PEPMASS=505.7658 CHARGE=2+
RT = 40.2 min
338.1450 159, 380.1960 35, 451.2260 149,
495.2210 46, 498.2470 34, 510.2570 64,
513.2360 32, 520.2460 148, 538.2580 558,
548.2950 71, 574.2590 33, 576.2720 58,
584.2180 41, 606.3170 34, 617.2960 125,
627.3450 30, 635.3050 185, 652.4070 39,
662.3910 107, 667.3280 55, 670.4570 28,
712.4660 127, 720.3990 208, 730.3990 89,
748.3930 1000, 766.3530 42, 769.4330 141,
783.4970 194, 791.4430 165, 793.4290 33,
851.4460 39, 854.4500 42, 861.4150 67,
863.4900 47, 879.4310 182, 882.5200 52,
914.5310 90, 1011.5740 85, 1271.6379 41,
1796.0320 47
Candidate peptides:
- AEHLSPLML - 99%
Theoretical neutral mass: 1009.5267 Da
Mass error: -9.5 ppm
Backbone bonds with an ion: 6 of 8
Precursor neutral mass: 1009.517 Da
Annotation: b3 338.1450, internal EHL 380.1960, b4 451.2260, a5 510.2570, b5-H2O 520.2460, b5 538.2580, b6-H2O 617.2960, b6 635.3050, a7 720.3990, b7 748.3930, a8 851.4460, b8-H2O 861.4150, b8 879.4310

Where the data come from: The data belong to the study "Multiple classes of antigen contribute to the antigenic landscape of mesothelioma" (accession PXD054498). The sample comes from Homo sapiens. Measurement was carried out with no protease digestion. The mass spectrometer used for acquisition was Bruker Daltonics timsTOF series.